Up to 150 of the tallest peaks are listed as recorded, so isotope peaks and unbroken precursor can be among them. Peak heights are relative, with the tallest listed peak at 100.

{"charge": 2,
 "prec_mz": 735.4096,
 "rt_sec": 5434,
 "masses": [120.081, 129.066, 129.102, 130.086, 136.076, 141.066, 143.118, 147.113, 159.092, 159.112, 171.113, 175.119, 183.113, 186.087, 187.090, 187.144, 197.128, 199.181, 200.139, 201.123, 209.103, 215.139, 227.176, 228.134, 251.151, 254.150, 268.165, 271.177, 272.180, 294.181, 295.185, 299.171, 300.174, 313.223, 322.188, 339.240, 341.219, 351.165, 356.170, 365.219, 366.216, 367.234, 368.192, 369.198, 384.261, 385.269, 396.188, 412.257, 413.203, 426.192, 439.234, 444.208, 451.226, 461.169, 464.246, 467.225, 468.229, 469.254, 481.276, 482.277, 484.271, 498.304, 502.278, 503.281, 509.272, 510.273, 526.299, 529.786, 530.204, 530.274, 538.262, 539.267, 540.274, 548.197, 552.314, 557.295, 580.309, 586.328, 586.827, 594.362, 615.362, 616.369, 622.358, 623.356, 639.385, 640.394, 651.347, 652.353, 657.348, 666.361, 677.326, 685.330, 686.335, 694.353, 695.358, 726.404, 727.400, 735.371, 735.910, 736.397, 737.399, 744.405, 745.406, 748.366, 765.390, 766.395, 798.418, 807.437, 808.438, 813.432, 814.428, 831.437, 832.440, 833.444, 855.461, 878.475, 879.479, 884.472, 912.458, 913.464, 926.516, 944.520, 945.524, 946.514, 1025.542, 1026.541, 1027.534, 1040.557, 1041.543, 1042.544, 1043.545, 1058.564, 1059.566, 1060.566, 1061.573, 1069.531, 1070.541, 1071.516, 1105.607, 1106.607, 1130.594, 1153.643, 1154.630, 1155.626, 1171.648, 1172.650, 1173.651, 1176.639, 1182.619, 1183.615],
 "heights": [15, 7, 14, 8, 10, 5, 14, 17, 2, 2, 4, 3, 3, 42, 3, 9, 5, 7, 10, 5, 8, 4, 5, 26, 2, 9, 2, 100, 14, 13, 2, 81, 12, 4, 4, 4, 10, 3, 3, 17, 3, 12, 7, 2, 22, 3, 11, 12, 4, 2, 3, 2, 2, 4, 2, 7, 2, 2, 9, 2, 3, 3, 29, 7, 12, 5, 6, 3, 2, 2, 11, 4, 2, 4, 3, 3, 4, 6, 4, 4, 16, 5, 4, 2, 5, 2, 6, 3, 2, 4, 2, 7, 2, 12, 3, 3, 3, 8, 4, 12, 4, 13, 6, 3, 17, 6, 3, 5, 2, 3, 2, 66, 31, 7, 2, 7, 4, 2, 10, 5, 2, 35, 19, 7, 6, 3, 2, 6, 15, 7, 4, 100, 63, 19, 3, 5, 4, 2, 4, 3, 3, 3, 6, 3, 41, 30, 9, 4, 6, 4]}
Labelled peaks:
Imm-F 120.081
b2 129.066
y1-H2O 129.102
y1-NH3 130.086
int GL-CO 143.118
y1 147.113
int GL 171.113
int LS-H2O 183.113
b3 186.087
b3 isotope 187.090
int LI-CO 199.181
int IN-CO 200.139
int LS 201.123
int HA 209.103
int LI 227.176
int IN 228.134
int LH 251.151
a4 271.177
a4 isotope 272.180
y2 294.181
y2 isotope 295.185
b4 299.171
b4 isotope 300.174
int LHA 322.188
int LIN 341.219
int HAF 356.170
y3 365.219
a5 384.261
b5 412.257
int NLSE 444.208
y8-NH3++ 464.246
int SELH 467.225
int SELH isotope 468.229
int LHAF 469.254
a6 498.304
y4 502.278
y4 isotope 503.281
b6-NH3 509.272
b6-NH3 isotope 510.273
b6 526.299
y9++ 529.786
b12-NH3++ 580.309
y10++ 586.328
y10++ isotope 586.827
y5 615.362
y5 isotope 616.369
b7-NH3 622.358
b7-NH3 isotope 623.356
b7 639.385
b7 isotope 640.394
y6 744.405
y6 isotope 745.406
y7-H2O 813.432
y7-H2O isotope 814.428
y7 831.437
y7 isotope 832.440
y7 2nd isotope 833.444
b9 855.461
y8-H2O 926.516
y8 944.520
y8 isotope 945.524
y9-H2O 1040.557
y9-NH3 1041.543
y9-NH3 isotope 1042.544
y9-NH3 2nd isotope 1043.545
y9 1058.564
y9 isotope 1059.566
y9 2nd isotope 1060.566
y9 3rd isotope 1061.573
b11 1105.607
b11 isotope 1106.607
y10-H2O 1153.643
y10-NH3 1154.630
y10-NH3 isotope 1155.626
y10 1171.648
y10 isotope 1172.650
y10 2nd isotope 1173.651
b12 1176.639
Suggested sequence: AGGLINLSELHAFK (almost certain, 99%)
Modified residues: none
Formula: C67H108N18O19
Theoretical neutral mass: 1468.8038 Da
Precursor mass error: +0.6 ppm
Bonds covered: 12 of 13
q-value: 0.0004
Termini: one end was not made by the enzyme

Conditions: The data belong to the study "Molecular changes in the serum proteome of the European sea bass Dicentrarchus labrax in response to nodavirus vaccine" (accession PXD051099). The sample under study is from Dicentrarchus labrax. Sample conditions: material: blood serum. Peptides were produced with trypsin as the protease. MS used: Orbitrap Exploris 480.